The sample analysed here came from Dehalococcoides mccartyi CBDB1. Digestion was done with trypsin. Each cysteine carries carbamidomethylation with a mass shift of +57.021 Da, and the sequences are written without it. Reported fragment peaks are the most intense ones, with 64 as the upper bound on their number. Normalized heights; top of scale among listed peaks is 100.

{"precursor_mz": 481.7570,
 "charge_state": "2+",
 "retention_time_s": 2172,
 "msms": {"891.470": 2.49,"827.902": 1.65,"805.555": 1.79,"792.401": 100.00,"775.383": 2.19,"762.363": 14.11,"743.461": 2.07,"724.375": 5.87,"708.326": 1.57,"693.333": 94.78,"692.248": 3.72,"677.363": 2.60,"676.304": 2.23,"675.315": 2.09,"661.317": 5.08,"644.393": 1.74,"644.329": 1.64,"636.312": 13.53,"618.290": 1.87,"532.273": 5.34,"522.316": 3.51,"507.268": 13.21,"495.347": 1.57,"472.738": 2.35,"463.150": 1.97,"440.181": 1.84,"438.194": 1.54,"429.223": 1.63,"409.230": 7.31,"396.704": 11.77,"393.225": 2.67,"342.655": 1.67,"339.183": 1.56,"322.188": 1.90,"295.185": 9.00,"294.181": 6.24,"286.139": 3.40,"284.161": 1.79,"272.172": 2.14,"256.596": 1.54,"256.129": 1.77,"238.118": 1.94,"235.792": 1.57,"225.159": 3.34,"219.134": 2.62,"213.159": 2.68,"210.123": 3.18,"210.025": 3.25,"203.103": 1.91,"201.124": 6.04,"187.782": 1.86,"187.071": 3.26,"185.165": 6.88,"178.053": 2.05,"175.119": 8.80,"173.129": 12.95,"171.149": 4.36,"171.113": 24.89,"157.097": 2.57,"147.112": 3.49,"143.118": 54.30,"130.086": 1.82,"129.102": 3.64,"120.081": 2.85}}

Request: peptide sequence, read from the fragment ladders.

The 2+ precursor at m/z 481.7570 corresponds to a neutral mass of 961.499 Da.

y ladder as read from the C-terminus, with water plus a proton (19.018) as the base:
y1 175.119: +156.101 = R
y2 322.188: +147.069 = F
y3 393.225: +71.037 = A
y4 507.268: +114.043 = N
y5 636.312: +129.044 = E
y6 693.333: +57.021 = G
y7 792.401: +99.068 = V
y8 891.470: +99.069 = V
From the last y ion up to MH+: 71.04 = A

AVVGENAFR, calculated mass 961.498 Da, is the peptide that was matched.

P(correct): 99%
Peaks accounted for:
- y1, 175.119
- y2, 322.188
- y3, 393.225
- y4, 507.268
- y5, 636.312
- y6, 693.333
- y7, 792.401
- y7²⁺, 396.704
- y8, 891.470
- b2, 171.113
- y6-H2O, 675.315
- y6-NH3, 676.304
- a2, 143.118
- int(VG-CO), 129.102
- int(VG), 157.097
- int(GE), 187.071
- int(VGE), 286.139
- imm(F), 120.081